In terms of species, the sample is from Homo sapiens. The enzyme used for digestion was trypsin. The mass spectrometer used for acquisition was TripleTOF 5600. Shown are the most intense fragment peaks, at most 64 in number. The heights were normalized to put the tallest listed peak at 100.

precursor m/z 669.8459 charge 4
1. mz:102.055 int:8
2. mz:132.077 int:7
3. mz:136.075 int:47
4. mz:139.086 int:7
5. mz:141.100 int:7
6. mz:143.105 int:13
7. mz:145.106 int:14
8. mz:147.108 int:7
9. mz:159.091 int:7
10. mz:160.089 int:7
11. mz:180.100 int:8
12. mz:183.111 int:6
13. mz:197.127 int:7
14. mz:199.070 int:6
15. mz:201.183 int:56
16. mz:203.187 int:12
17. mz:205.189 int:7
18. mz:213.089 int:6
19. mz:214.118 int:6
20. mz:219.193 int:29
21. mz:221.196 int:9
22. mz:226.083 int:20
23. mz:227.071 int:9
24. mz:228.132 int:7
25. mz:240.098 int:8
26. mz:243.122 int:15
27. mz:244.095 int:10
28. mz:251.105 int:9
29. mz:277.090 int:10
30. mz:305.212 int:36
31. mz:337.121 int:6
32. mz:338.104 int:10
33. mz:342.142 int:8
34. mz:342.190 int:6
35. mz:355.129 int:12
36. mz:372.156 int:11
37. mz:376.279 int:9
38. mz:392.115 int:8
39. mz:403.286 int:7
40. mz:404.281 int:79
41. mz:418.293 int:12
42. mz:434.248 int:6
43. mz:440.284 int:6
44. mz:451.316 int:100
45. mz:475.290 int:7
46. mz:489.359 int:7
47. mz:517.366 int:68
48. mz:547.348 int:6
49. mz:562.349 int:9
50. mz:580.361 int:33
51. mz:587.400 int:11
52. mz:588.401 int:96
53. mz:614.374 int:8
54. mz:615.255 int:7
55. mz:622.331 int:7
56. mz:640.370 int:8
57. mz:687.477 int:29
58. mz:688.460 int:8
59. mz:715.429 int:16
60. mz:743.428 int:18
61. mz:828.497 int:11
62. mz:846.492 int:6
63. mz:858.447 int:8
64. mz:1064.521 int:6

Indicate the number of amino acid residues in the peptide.
Number of residues: 17.

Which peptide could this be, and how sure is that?
* (itraq8)-VLAVNQENEQLM(ox)EDYEK(itraq8) - 0.99

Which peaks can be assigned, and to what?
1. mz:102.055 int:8 E immonium
2. mz:132.077 int:7 none
3. mz:136.075 int:47 Y immonium
4. mz:139.086 int:7 none
5. mz:141.100 int:7 none
6. mz:143.105 int:13 none
7. mz:145.106 int:14 none
8. mz:147.108 int:7 none
9. mz:159.091 int:7 none
10. mz:160.089 int:7 none
11. mz:180.100 int:8 none
12. mz:183.111 int:6 none
13. mz:197.127 int:7 none
14. mz:199.070 int:6 none
15. mz:201.183 int:56 none
16. mz:203.187 int:12 none
17. mz:205.189 int:7 none
18. mz:213.089 int:6 none
19. mz:214.118 int:6 int VN
20. mz:219.193 int:29 none
21. mz:221.196 int:9 none
22. mz:226.083 int:20 int EN-18
23. mz:227.071 int:9 none
24. mz:228.132 int:7 none
25. mz:240.098 int:8 none
26. mz:243.122 int:15 none
27. mz:244.095 int:10 int EN
28. mz:251.105 int:9 none
29. mz:277.090 int:10 none
30. mz:305.212 int:36 whole tag
31. mz:337.121 int:6 none
32. mz:338.104 int:10 none
33. mz:342.142 int:8 none
34. mz:342.190 int:6 none
35. mz:355.129 int:12 none
36. mz:372.156 int:11 none
37. mz:376.279 int:9 none
38. mz:392.115 int:8 int M(ox)ED
39. mz:403.286 int:7 none
40. mz:404.281 int:79 b(1)
41. mz:418.293 int:12 none
42. mz:434.248 int:6 none
43. mz:440.284 int:6 none
44. mz:451.316 int:100 y(1)
45. mz:475.290 int:7 none
46. mz:489.359 int:7 none
47. mz:517.366 int:68 b(2)
48. mz:547.348 int:6 none
49. mz:562.349 int:9 y(2)-18
50. mz:580.361 int:33 y(2)
51. mz:587.400 int:11 none
52. mz:588.401 int:96 b(3)
53. mz:614.374 int:8 none
54. mz:615.255 int:7 none
55. mz:622.331 int:7 none
56. mz:640.370 int:8 none
57. mz:687.477 int:29 b(4)
58. mz:688.460 int:8 none
59. mz:715.429 int:16 none
60. mz:743.428 int:18 y(3)
61. mz:828.497 int:11 none
62. mz:846.492 int:6 none
63. mz:858.447 int:8 y(4)
64. mz:1064.521 int:6 none

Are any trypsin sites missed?
None present.

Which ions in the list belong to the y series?
y1, y2, y3 and y4.